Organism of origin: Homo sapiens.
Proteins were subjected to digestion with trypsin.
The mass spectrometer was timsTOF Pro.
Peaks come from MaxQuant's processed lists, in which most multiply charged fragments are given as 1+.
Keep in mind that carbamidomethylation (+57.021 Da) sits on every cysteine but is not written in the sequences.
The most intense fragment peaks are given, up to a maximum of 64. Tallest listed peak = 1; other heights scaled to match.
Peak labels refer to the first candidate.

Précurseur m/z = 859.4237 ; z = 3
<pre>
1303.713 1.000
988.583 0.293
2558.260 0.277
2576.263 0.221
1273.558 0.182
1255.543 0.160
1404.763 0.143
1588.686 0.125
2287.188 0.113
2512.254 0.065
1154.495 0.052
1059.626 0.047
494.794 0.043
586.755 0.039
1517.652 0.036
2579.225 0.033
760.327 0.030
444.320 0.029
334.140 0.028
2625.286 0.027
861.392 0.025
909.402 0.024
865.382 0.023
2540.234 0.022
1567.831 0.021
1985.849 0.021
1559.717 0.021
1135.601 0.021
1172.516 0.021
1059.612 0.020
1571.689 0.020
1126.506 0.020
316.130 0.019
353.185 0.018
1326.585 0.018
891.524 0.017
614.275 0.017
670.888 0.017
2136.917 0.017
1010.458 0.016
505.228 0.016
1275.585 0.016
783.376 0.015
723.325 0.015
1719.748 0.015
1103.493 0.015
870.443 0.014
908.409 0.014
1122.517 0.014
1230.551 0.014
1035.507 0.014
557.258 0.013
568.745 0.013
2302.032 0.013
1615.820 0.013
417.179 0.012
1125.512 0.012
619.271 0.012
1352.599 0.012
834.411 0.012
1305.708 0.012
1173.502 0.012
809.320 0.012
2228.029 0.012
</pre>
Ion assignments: 444.320: y4+, 891.524: y8+, 988.583: y9+, 494.794: y9++, 1059.626: y10+, 1303.713: y12+, 1404.763: y13+, 1567.831: y14+, 2287.188: y21+, 809.320: b7+, 908.409: b8+, 505.228: b9++, 1172.516: b10+, 586.755: b10++, 1273.558: b11+, 1517.652: b13+, 1588.686: b14+, 1135.601: y21-NH3++, 1154.495: b10-H2O+, 1255.543: b11-H2O+, 1352.599: b12-H2O+, 2228.029: b20-H2O+, 2576.263: parent+
Leading candidate: ECPEGHVVTYTPM[Oxidation]APGNYLIAIK [high]
Modifications: oxidation on M13 | Formula: C115H178N28O35S2 | Calculated monoisotopic mass: 2575.2451 Da | Explained intensity: 72% | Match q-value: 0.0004 | Protein: Filamin-C (FLNC, Q14315) | Organism: Homo sapiens